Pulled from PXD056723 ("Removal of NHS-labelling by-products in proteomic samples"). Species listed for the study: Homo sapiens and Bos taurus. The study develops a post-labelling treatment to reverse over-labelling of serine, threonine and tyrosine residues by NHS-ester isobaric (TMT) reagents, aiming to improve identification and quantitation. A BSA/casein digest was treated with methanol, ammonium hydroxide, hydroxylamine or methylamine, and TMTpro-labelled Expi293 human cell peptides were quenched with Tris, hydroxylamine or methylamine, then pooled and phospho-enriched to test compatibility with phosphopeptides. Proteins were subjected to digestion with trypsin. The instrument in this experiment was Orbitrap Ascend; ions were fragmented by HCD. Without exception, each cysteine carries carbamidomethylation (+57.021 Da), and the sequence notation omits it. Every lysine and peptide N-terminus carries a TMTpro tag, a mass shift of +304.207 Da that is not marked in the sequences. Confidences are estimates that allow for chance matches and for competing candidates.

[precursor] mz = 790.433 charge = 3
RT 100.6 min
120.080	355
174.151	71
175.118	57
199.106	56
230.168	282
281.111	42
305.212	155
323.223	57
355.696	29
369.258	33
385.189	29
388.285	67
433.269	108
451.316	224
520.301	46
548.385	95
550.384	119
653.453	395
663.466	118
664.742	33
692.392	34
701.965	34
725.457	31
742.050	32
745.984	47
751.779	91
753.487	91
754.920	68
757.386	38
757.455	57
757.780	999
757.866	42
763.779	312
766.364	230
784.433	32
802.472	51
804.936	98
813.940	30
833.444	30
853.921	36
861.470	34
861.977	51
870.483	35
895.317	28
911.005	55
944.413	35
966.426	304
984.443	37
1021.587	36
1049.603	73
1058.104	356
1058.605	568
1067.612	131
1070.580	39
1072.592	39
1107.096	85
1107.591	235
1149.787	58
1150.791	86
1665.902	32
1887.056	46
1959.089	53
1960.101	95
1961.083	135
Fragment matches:
ion	m/z
y1+	451.316
y2+	550.384
y3+	663.466
y4++	548.385
y6++	653.453
y8++	802.472
b1+	433.269
b2+	520.301
b4+	766.364
b9++	853.921
y8-H3PO4++	753.487
b6-H3PO4+	966.426
b9-H3PO4++	804.936
b10-H3PO4++	861.470
b11-H3PO4++	911.005
precursor-H3PO4+++	757.780
precursor-H2O+++	784.433
whole tag	305.212
b10-H3PO4++ iso1	861.977
Proposed sequence: QSMDMS[+79.9663]PIKIVK, 99%
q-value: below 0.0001; Precursor neutral mass: 2368.277 Da